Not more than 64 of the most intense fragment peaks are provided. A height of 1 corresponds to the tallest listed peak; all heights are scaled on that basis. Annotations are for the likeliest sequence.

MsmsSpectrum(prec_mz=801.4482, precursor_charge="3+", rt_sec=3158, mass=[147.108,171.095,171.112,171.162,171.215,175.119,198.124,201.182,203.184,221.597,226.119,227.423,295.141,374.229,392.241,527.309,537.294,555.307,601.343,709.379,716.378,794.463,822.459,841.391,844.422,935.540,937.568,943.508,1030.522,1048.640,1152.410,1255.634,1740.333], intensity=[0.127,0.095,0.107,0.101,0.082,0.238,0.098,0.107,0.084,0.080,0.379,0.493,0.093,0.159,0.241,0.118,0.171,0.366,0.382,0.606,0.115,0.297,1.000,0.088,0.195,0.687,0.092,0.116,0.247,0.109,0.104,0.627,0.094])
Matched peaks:
internal GL: 171.112
y1: 175.119
internal PQ-CO: 198.124
internal PQ: 226.119
b1: 392.241
a2: 527.309
b2-H2O: 537.294
b2: 555.307
y5: 601.343
b4: 709.379
y6: 716.378
b5: 822.459
y7: 844.422
b6: 935.540
y8: 943.508
y9: 1030.522
b7: 1048.640
y11: 1255.634
Assignment: (+304.21)-SYPGLLIVPQSVQDNALQR
Match confidence: 99%
PTMs: an iTRAQ 8-plex tag on the N-terminus
Monoisotopic mass: 2401.3272 Da
Error: -1.8 ppm
Intensity explained: 73%
Bonds covered: 13 of 18
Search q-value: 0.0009

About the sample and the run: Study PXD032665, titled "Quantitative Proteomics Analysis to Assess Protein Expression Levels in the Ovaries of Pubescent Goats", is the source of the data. The sample is from Capra hircus. Recorded for this sample: strain: Anhui white goat; material: ovary; itraq mix: prepubertal and pubertal ovaries. Proteolysis: trypsin. The instrument was Q Exactive HF.